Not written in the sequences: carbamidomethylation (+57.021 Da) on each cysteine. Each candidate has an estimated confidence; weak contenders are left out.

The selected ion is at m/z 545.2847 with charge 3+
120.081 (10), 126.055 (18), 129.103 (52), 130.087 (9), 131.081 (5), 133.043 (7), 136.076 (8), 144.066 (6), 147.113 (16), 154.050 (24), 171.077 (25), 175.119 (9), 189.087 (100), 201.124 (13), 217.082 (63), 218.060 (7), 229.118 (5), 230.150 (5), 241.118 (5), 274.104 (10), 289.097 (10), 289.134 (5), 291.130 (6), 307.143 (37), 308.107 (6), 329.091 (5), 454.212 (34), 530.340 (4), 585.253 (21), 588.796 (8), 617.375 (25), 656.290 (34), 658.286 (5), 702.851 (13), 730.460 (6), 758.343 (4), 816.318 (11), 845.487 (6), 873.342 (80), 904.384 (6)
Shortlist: {"TKDLSDEDISNLRK": "90%"}
Chemical formula: C67H116N20O27
Monoisotopic mass: 1632.8319 Da
Error: +0.2 ppm
Matched intensity: 21%
Backbone bonds with an ion: 7 of 13
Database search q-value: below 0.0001
Organism: Ectocarpus siliculosus
Precursor neutral mass: 1632.832 Da
Residues the ladder does not order: T1-K2, D3-L4, S5-E7, N11-R13
Assignments: 147.113 -> y1, 530.340 -> y4, 617.375 -> y5, 730.460 -> y6, 845.487 -> y7, 588.796 -> y10 2+, 702.851 -> y12 2+, 230.150 -> b2, 904.384 -> b8, 129.103 -> y1-H2O, 130.087 -> y1-NH3
Probable second peptide in the scan: SEGCAMFCK, charge 2, m/z 545.21; its peaks: 217.082 -> b2, 274.104 -> b3, 307.143 -> y2, 454.212 -> y3, 585.253 -> y4, 656.290 -> y5, 816.318 -> y6, 873.342 -> y7

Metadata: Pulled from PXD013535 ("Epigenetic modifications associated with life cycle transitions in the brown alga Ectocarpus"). Sampled organism(s): Ectocarpus siliculosus. Recorded for this sample: strain: Ec32; material: histones from isolated nuclei; extract: acid-extracted histones, SDS-PAGE gel band, protease digest. Proteins were cut into peptides with trypsin. Acquired on Q Exactive HF-X with HCD.